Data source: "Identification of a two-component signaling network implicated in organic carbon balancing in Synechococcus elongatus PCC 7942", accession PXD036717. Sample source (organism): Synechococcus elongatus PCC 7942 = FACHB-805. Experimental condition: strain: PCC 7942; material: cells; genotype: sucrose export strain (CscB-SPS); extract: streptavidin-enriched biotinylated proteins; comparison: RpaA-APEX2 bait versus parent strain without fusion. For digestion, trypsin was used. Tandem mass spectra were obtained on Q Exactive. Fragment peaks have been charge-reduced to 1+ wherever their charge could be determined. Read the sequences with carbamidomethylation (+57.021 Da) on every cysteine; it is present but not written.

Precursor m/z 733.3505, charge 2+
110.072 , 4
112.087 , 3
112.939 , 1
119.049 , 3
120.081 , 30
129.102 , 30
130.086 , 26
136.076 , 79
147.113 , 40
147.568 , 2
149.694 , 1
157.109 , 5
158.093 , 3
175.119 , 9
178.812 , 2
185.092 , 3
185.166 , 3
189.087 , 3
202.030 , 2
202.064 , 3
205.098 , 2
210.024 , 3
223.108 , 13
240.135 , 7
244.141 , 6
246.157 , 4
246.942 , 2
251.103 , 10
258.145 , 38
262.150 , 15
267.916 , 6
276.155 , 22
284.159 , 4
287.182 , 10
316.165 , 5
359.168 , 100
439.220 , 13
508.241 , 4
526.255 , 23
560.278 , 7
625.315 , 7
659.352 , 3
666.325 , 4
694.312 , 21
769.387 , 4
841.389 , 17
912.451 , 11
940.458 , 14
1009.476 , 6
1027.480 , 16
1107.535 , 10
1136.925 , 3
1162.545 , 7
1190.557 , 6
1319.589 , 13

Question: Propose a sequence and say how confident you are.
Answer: RSN[Deamidated]ATYFVSYEK
Reliability: 99%

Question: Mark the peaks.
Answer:
- 112.09: immonium R-NH3
- 120.08: immonium F
- 129.10: y1-H2O
- 130.09: y1-NH3
- 136.08: immonium Y
- 147.11: y1
- 223.11: internal-SY-CO
- 244.14: b2
- 251.10: internal-SY
- 258.15: y2-H2O
- 276.16: y2
- 359.17: b3
- 439.22: y3
- 508.24: y4-H2O
- 526.26: y4
- 625.32: y5
- 666.33: a6
- 694.31: b6
- 841.39: b7
- 912.45: a8
- 940.46: b8
- 1009.48: b9-H2O
- 1027.48: b9
- 1107.54: y9
- 1162.55: a10
- 1190.56: b10
- 1319.59: b11

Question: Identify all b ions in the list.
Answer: b2, b3, b6, b7, b8, b9, b10 and b11.

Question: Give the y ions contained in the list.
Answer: y1, y2, y3, y4, y5 and y9.

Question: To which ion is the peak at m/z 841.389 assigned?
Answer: m/z 841.389 is assigned as b7, that is, the first 7 residues (RSNATYF), charge 1+.

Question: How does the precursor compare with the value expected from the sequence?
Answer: The theoretical value, m/z 733.3515, yields a relative error of -1.4 ppm.